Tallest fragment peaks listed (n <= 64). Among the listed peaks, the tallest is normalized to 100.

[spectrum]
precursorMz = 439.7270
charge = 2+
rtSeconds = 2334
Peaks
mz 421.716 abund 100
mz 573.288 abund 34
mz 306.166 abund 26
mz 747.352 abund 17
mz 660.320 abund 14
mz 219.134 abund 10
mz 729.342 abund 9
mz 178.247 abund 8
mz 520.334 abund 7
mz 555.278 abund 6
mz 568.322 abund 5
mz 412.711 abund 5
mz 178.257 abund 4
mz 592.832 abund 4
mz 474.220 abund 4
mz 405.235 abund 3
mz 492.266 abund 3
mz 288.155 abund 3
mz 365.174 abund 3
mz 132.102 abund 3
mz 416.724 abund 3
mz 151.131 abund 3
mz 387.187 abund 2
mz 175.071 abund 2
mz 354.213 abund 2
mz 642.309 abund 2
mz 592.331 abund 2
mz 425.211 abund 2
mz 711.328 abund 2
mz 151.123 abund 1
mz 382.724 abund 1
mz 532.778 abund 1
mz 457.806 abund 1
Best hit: SPTTSVSSL
ID confidence: 45%
Next best: TSPTSVSSL, probability 40%; SKEEVSSL, probability 10%
Explained peaks, assuming the first: 573.288 b6; 306.166 y3; 747.352 b8; 660.320 b7; 219.134 y2; 729.342 b8-H2O; 555.278 b6-H2O; 474.220 b5; 405.235 y4; 492.266 y5; 288.155 y3-H2O; 132.102 y1; 387.187 b4; 175.071 int. SS; 642.309 b7-H2O

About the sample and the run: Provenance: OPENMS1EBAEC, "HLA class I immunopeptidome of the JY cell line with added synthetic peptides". Origin (species): Homo sapiens. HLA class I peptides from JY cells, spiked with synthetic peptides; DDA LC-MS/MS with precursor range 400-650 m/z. Sample conditions: strain: JY cell line. Protease: none. The spectra were recorded with CID fragmentation.